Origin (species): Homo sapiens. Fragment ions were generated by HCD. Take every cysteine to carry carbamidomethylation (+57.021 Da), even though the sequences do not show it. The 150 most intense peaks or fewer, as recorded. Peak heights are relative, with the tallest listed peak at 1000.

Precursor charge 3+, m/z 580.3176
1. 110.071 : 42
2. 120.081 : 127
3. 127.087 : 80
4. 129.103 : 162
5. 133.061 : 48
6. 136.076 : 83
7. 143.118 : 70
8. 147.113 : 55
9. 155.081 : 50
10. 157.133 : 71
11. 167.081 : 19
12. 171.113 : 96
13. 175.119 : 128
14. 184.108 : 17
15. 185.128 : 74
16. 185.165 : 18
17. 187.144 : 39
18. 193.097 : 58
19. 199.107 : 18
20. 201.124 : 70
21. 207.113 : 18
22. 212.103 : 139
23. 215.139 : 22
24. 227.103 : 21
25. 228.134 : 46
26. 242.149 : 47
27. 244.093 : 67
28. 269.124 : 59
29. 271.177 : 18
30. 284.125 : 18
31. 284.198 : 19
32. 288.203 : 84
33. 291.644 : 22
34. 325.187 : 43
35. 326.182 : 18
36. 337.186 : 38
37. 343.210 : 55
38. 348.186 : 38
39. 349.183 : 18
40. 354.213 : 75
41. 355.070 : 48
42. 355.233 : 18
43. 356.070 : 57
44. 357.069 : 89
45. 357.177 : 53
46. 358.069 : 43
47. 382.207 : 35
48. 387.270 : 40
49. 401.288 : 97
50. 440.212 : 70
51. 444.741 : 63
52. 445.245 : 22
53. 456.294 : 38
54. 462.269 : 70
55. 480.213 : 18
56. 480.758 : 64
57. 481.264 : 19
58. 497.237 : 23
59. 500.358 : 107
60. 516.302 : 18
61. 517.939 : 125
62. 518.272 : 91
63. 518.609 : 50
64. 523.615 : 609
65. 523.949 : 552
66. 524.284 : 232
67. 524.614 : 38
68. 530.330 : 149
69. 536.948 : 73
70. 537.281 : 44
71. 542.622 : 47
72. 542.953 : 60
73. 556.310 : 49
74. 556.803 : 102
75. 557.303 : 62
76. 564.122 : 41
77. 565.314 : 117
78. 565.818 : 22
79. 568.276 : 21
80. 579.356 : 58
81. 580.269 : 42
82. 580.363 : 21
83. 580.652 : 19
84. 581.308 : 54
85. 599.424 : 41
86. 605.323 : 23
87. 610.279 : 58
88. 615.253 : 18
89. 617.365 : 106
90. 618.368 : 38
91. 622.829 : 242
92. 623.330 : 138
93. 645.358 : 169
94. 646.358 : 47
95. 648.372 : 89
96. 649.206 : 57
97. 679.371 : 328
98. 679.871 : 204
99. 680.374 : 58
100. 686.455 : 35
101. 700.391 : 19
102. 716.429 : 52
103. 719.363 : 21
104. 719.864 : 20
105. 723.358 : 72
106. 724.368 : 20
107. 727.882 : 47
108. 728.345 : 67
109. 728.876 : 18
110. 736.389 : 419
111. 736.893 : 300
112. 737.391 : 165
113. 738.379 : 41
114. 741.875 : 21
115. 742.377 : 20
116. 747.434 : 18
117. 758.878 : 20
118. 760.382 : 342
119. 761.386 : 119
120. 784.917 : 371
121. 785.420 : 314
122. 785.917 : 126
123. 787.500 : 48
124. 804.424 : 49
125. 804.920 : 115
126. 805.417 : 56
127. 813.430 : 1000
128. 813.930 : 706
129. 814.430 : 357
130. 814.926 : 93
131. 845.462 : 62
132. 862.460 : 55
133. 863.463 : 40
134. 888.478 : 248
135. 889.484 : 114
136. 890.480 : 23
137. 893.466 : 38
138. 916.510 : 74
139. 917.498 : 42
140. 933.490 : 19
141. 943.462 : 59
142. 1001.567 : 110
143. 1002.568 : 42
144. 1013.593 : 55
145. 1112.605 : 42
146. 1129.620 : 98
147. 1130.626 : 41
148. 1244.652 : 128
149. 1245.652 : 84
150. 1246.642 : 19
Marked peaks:
175.119  y1
288.203  y2
401.288  y3
530.330  y4
645.358  y5
760.382  y6
888.478  y7
444.741  y7^2
1001.567  y8
1129.620  y9
565.314  y9^2
1244.652  y10
622.829  y10^2
679.371  y11^2
736.389  y12^2
784.917  y13^2
523.615  y13^3
813.430  y14^2
542.622  y14^3
171.113  b2
382.207  b4
738.379  b7
271.177  y2-17
1112.605  y9-17
556.310  y9-18^2
556.803  y9-17^2
727.882  y12-17^2
804.424  y14-18^2
804.920  y14-17^2
143.118  a2
354.213  a4
127.087  int. GP-28
155.081  int. GP
184.108  int. PN-28
212.103  int. PN
228.134  int. NL
242.149  int. QL
244.093  int. DQ
269.124  int. GPN
325.187  int. PNL
357.177  int. LDQ
440.212  int. PNLD
568.276  int. PNLDQ
445.245  y7^2 13C
523.949  y13^3 13C
524.284  y13^3 13C2
524.614  y13^3 13C3
542.953  y14^3 13C
557.303  y9-17^2 13C
565.818  y9^2 13C
623.330  y10^2 13C
646.358  y5 13C
679.871  y11^2 13C
680.374  y11^2 13C2
736.893  y12^2 13C
737.391  y12^2 13C2
761.386  y6 13C
785.420  y13^2 13C
785.917  y13^2 13C2
805.417  y14-17^2 13C
813.930  y14^2 13C
814.430  y14^2 13C2
814.926  y14^2 13C3
889.484  y7 13C
890.480  y7 13C2
1002.568  y8 13C
1130.626  y9 13C
1245.652  y10 13C
First choice: IGPNLDQLKDDEILR (confidence 0.99)
Mods: none
Molecular formula: C75H127N21O26
Precursor error: +2.8 ppm
Intensity explained: 73%
Backbone bonds with an ion: 14 of 14
Source protein: DNA excision repair protein ERCC-6-like (ERCC6L, Q2NKX8)
Location: 877-891
Organism: Homo sapiens
Neutral mass: 1737.931 Da
Order taken from the database: none